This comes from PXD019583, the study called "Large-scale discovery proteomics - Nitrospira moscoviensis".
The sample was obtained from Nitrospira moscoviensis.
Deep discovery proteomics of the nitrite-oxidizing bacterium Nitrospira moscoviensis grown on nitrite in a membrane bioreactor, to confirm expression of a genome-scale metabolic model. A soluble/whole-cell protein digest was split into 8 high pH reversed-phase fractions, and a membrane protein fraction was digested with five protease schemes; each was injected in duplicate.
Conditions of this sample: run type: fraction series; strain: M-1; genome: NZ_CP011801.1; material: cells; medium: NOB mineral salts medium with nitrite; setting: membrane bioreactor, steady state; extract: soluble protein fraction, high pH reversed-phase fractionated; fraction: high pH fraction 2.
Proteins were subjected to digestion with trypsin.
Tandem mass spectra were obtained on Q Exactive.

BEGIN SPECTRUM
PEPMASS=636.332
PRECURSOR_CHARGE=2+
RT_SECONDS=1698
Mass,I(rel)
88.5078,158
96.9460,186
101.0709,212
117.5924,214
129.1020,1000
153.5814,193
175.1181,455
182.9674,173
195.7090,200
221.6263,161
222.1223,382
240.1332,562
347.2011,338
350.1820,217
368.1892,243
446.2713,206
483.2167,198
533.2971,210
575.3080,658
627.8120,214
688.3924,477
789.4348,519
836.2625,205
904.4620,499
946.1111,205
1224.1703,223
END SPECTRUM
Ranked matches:
1. (-17.03)-QKQDTIEVATR | near certain, 99%
Calculated monoisotopic mass: 1270.6517 Da
Matched intensity: 62%
Bond coverage: 8 of 10
Protein match: Alternative thymidylate synthase-like protein (NITMOv2_4862, A0A0K2GJU8)
Organism: Nitrospira moscoviensis
Observed mass: 1270.649 Da
Order taken from the database: Q1-K2, A9-T10
Peak assignments: 175.1181 [y1] | 347.2011 [y3] | 446.2713 [y4] | 575.3080 [y5] | 688.3924 [y6] | 789.4348 [y7] | 904.4620 [y8] | 240.1332 [b2] | 368.1892 [b3] | 483.2167 [b4] | 222.1223 [b2-H2O] | 350.1820 [b3-H2O] | 627.8120 [prec-NH3++] | 101.0709 [imm(Q)]